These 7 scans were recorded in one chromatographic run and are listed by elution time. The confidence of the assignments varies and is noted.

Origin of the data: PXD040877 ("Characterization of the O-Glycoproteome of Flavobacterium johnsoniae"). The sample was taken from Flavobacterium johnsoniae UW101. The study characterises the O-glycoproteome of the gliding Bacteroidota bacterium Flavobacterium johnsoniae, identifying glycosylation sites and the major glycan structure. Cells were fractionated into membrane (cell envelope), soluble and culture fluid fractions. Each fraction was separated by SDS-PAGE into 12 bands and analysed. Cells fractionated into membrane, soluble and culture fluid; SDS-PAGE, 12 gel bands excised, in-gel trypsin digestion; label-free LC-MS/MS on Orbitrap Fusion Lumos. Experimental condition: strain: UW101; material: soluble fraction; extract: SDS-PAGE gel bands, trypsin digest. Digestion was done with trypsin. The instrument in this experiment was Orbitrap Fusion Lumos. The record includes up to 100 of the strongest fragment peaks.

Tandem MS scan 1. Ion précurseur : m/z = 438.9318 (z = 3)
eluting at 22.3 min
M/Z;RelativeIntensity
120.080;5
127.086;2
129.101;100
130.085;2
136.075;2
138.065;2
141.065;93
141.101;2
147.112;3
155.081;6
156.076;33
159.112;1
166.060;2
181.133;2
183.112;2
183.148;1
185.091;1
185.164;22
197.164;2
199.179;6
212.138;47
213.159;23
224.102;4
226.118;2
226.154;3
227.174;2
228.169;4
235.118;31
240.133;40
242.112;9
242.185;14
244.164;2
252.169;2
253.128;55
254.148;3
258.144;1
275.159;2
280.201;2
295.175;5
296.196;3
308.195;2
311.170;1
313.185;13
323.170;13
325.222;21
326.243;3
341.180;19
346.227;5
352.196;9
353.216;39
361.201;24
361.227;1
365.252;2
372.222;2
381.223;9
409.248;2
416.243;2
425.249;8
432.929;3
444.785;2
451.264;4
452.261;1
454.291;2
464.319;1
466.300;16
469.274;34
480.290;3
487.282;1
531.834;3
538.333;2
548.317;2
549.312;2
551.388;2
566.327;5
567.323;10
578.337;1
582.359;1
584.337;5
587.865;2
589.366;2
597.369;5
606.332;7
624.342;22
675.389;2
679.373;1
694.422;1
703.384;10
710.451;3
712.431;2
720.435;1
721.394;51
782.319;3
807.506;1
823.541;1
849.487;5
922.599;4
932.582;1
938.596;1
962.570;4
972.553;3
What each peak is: 129.101 (y1-H2O), 212.138 (a2), 240.133 (b2), 353.216 (b3), 325.222 (a3), 341.180 (y3-NH3), 466.300 (b4), 425.249 (y8^2), 849.487 (y8), 962.570 (y9), 226.154 (y2-H2O), 147.112 (y1), 432.929 (precursor-H2O^3), 130.085 (y1-NH3), 244.164 (y2), 538.333 (y10^2)
Assignment: (+26)-VNLIAGILHNPK
Confidence: good, 90%
Precursor error: -6.4 ppm; Backbone bonds with an ion: 5 of 11; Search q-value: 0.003

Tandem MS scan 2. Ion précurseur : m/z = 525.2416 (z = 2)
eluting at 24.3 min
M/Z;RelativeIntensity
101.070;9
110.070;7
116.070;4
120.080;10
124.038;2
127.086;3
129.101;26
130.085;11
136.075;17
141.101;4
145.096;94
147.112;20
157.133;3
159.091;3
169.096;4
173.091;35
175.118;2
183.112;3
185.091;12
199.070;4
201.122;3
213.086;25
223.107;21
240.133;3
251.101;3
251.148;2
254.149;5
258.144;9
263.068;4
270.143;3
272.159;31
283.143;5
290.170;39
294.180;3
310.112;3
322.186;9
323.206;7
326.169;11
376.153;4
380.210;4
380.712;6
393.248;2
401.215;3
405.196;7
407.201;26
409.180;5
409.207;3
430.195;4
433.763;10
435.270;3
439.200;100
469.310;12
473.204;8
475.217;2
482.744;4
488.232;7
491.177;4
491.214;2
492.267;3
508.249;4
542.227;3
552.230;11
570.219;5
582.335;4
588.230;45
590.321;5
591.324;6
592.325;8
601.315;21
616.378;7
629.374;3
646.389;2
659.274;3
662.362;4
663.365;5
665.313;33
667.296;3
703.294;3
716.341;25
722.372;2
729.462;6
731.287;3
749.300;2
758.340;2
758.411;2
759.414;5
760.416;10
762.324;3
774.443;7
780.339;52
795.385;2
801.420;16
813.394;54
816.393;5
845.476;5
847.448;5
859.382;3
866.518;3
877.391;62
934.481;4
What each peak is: 439.200 (y7^2), 145.096 (a2), 877.391 (y7), 813.394 (y7-CH4SO), 780.339 (y6), 588.230 (PDLM(ox)D internal), 290.170 (y2), 173.091 (b2), 665.313 (y5), 272.159 (y2-H2O), 129.101 (y1-H2O), 407.201 (y7-CH4SO^2), 213.086 (PD internal), 716.341 (y6-CH4SO), 601.315 (y5-CH4SO), 147.112 (y1), 185.091 (PD-CO internal), 130.085 (y1-NH3), 552.230 (y4), 326.169 (PDL internal), 473.204 (PDLM(ox) internal), 488.232 (y4-CH4SO), 405.196 (y3), 376.153 (DLM(ox) internal), 491.177 (DLM(ox)D internal), 430.195 (y7-H2O^2), 263.068 (M(ox)D internal), 169.096 (AP internal), 141.101 (AP-CO internal), 731.287 (PDLM(ox)DE(me) internal), 270.143 (b3), 859.382 (y7-H2O), 762.324 (y6-H2O)
Assignment: TAPDLM(ox)DE(me)K
Confidence: good, 90%
Chemical formula: C43H72N10O18S; Precursor error: -5.7 ppm; Backbone bonds with an ion: 7 of 8; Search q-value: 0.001

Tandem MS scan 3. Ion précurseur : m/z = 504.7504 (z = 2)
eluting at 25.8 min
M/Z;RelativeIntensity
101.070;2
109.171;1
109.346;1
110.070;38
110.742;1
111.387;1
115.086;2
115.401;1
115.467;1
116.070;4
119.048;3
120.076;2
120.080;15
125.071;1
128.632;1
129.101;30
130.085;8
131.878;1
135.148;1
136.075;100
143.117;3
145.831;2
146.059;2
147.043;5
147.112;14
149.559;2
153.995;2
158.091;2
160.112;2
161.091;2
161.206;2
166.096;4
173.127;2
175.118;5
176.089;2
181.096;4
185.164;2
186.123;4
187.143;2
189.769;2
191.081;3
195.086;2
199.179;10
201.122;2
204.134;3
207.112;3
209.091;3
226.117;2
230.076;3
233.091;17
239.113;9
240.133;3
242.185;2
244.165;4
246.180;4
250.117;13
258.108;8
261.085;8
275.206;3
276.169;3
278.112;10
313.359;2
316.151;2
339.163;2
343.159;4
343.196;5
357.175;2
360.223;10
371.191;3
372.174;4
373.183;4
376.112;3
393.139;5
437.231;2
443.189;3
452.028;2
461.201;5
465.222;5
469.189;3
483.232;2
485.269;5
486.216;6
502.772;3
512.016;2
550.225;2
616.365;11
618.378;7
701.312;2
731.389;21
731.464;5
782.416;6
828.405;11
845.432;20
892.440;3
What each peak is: 136.075 (immonium Y), 129.101 (y1-H2O), 731.389 (y6), 845.432 (y7), 147.112 (y1), 250.117 (a2), 828.405 (y7-NH3), 616.365 (y5), 360.223 (y3), 278.112 (b2), 261.085 (b2-NH3), 258.108 (E(me)N internal), 130.085 (y1-NH3), 486.216 (NDLE(me) internal), 485.269 (y4-H2O), 343.196 (y3-NH3), 393.139 (b3), 246.180 (y2), 343.159 (NDL internal), 372.174 (DLE(me) internal), 230.076 (ND internal), 376.112 (b3-NH3), 371.191 (LE(me)N internal), 357.175 (E(me)NV internal), 339.163 (E(me)NV-H2O internal)
Assignment: YNDLE(me)NVK
Confidence: good, 90%
Chemical formula: C44H69N11O16; Precursor error: -6.1 ppm; Backbone bonds with an ion: 6 of 7; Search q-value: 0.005

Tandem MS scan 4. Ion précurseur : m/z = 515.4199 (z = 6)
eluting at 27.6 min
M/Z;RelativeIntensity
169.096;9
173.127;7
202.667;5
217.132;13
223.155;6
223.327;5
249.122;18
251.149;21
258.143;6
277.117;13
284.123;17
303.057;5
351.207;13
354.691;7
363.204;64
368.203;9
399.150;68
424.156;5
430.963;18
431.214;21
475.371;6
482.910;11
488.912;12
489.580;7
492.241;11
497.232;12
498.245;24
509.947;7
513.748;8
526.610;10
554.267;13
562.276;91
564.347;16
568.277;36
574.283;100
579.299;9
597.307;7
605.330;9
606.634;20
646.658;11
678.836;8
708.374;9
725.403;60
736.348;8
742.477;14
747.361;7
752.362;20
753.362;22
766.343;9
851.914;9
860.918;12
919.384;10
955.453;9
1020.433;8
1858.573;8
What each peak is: 574.283 (b15^3), 562.276 (y10^2), 399.150 (PADD internal), 363.204 (y6^2), 725.403 (y6), 498.245 (b13^3), 251.149 (b2), 606.634 (b16^3), 284.123 (PAD internal), 564.347 (b5), 351.207 (b6^2), 217.132 (b4-H2O^2), 860.918 (b15^2), 955.453 (y8), 708.374 (y6-NH3), 851.914 (b15-H2O^2), 169.096 (PA internal), 579.299 (PRNPN internal), 368.203 (PRN internal), 513.748 (y9^2), 354.691 (y6-NH3^2), 223.155 (a2)
Assignment: HLTVLHTN(deam)DVHSHIDPFPADDPRNPNK
Confidence: fair, 75%

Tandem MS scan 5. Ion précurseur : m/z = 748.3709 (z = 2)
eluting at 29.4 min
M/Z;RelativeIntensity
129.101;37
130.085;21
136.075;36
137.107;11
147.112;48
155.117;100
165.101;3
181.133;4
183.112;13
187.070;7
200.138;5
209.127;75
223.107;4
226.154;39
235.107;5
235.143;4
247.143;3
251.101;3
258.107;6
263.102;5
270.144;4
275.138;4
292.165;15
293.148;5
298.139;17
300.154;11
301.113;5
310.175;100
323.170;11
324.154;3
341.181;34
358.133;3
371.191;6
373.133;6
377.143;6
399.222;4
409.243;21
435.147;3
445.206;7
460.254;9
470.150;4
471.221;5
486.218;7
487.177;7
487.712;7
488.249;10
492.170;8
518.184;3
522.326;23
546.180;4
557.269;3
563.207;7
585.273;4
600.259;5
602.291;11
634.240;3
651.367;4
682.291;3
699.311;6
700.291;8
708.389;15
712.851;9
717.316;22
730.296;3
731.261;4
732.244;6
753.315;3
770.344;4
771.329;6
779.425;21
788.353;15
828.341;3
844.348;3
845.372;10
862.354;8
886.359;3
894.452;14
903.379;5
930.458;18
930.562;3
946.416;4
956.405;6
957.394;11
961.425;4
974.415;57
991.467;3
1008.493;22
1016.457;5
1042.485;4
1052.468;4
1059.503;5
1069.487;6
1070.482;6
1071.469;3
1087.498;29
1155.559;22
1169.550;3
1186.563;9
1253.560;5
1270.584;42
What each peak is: 310.175 (y2), 209.127 (b2-NH3), 974.415 (b9), 147.112 (y1), 1270.584 (y11), 226.154 (b2), 129.101 (y1-H2O), 136.075 (immonium Y), 341.181 (b3), 1087.498 (b10), 522.326 (y4), 717.316 (b6), 1155.559 (y10), 1008.493 (y9), 130.085 (y1-NH3), 409.243 (y3), 779.425 (y7), 292.165 (y2-H2O), 788.353 (b7), 708.389 (y6), 894.452 (y8), 602.291 (b5), 957.394 (b9-NH3), 300.154 (GEL internal), 323.170 (b3-H2O), 488.249 (b4), 845.372 (b8), 1186.563 (b11), 460.254 (a4), 700.291 (b6-NH3), 492.170 (DFND internal), 187.070 (DA internal), 487.712 (b9^2), 1070.482 (b10-NH3), 1069.487 (b10-H2O), 373.133 (DAGE internal), 956.405 (b9-H2O), 258.107 (AGE internal), 371.191 (AGEL internal), 699.311 (b6-H2O), 771.329 (b7-NH3), 377.143 (DFN internal), 1253.560 (y11-NH3), 1059.503 (a10), 293.148 (y2-NH3), 235.107 (DF-CO internal), 471.221 (b4-NH3), 263.102 (DF internal), 301.113 (NDA internal), 651.367 (y5), 399.222 (GELV internal), 946.416 (a9), 770.344 (b7-H2O), 1169.550 (b11-NH3), 991.467 (y9-NH3), 324.154 (b3-NH3), 828.341 (b8-NH3), 358.133 (NDAG internal)
Assignment: (+26)-AKDFNDAGELVYK
Confidence: good, 85%
Precursor error: -5.5 ppm; Backbone bonds with an ion: 11 of 12; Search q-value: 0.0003

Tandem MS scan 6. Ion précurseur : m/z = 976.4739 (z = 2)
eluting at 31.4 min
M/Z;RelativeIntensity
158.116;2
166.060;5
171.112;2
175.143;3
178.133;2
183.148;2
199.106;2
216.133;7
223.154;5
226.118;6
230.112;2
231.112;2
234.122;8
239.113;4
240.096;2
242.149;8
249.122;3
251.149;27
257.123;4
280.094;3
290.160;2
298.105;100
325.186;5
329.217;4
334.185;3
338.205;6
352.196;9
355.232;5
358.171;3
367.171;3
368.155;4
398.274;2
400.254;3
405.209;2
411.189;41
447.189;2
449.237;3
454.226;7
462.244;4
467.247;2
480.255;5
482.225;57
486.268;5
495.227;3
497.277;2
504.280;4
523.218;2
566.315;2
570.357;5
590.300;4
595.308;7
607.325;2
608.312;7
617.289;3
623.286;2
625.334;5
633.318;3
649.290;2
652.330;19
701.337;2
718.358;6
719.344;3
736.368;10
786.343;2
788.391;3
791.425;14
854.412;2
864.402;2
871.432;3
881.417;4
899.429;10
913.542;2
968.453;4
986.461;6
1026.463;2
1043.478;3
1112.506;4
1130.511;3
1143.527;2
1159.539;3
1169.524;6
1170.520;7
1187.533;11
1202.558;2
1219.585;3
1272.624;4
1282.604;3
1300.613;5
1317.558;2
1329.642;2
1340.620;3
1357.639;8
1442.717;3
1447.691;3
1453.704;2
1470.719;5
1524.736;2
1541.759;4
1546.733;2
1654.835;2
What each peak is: 298.105 (y2), 482.225 (y4), 411.189 (y3), 251.149 (b2), 652.330 (y6), 1187.533 (b11), 899.429 (b7), 736.368 (b6), 352.196 (b3), 1357.639 (b13), 242.149 (GLA internal), 608.312 (b5), 595.308 (y5), 1170.520 (b11-NH3), 1169.524 (b11-H2O), 718.358 (b6-H2O), 986.461 (b8), 1300.613 (b12), 1470.719 (b14), 480.255 (b4), 223.154 (a2), 355.232 (IGLA internal), 239.113 (HT internal), 257.123 (QQ internal), 968.453 (b8-H2O), 1541.759 (b15), 1272.624 (a12), 590.300 (b5-H2O), 881.417 (b7-H2O), 1112.506 (b10-H2O), 462.244 (b4-H2O), 871.432 (a7), 495.227 (HTQQ internal), 358.171 (TQQ internal), 280.094 (y2-H2O), 1130.511 (b10), 1282.604 (b12-H2O), 334.185 (b3-H2O), 1340.620 (b13-NH3), 719.344 (b6-NH3), 1043.478 (b9), 367.171 (HTQ internal), 1159.539 (a11), 171.112 (GI internal), 1654.835 (b16), 230.112 (TQ internal), 1524.736 (b15-NH3), 1453.704 (b14-NH3), 1329.642 (a13), 1026.463 (b9-NH3)
Assignment: LHTQQQYSGSGIGLALC(triox)K
Confidence: good, 90%
Chemical formula: C82H134N24O29S; Precursor error: -7.0 ppm; Backbone bonds with an ion: 15 of 17; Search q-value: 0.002

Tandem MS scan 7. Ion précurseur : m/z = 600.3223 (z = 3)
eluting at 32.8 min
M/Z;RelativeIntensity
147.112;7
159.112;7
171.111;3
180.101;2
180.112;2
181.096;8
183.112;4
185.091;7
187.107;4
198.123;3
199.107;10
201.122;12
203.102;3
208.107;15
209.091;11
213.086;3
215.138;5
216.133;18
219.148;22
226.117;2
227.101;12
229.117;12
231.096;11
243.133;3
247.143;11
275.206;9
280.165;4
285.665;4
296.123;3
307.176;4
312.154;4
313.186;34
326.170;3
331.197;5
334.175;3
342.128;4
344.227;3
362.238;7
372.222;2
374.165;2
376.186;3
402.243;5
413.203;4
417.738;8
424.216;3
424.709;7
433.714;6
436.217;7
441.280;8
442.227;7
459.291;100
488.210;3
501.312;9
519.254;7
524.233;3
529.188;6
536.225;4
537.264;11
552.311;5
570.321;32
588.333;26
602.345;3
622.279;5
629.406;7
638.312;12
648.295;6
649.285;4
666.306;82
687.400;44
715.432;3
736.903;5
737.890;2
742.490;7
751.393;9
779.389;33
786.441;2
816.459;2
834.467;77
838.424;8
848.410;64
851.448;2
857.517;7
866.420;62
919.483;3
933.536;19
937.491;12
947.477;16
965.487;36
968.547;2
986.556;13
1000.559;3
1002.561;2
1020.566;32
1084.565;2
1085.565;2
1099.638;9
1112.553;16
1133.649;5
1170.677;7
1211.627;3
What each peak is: 459.291 (y4), 666.306 (b6), 834.467 (y7), 848.410 (b8-H2O), 866.420 (b8), 687.400 (y6), 965.487 (b9), 313.186 (PSK internal), 779.389 (b7), 570.321 (y5-H2O), 1020.566 (y9), 588.333 (y5), 219.148 (VF-CO internal), 933.536 (y8), 216.133 (SK internal), 947.477 (b9-H2O), 1112.553 (b10), 208.107 (b2-H2O), 227.101 (EP internal), 229.117 (VE internal), 201.122 (IS internal), 638.312 (a6), 937.491 (a9), 537.264 (b5), 209.091 (b2-NH3), 247.143 (VF internal), 199.107 (EP-CO internal), 275.206 (y2), 751.393 (a7), 441.280 (y4-H2O), 417.738 (y7^2), 838.424 (a8), 159.112 (SV-CO internal), 362.238 (y3), 519.254 (b5-H2O), 147.112 (y1), 185.091 (PS internal), 442.227 (EPSK internal), 436.217 (b4-H2O), 648.295 (b6-H2O), 1133.649 (y10), 215.138 (EI-CO internal), 312.154 (VET(-h2o) internal), 342.128 (ET(-h2o)E internal), 285.665 (y5-H2O^2), 649.285 (b6-NH3), 187.107 (SV internal), 413.203 (T(-h2o)EIS internal), 183.112 (IS-H2O internal), 307.176 (b3-H2O), 334.175 (SVF internal), 213.086 (ET(-h2o) internal), 326.170 (PVE internal), 376.186 (FVE internal), 243.133 (EI internal), 344.227 (y3-H2O), 198.123 (a2), 1211.627 (b11), 816.459 (y7-H2O), 226.117 (b2), 1085.565 (a10 iso1), 737.890 (y13^2), 1002.561 (y9-H2O), 1084.565 (a10)
Assignment: QPVET(-h2o)EISVFVEPSKK
Confidence: tentative, 45%
Lower-ranked matches: QPVE(-h2o)TEISVFVEPSKK, tentative, 40%; QPVETE(-h2o)ISVFVEPSKK, speculative, 5%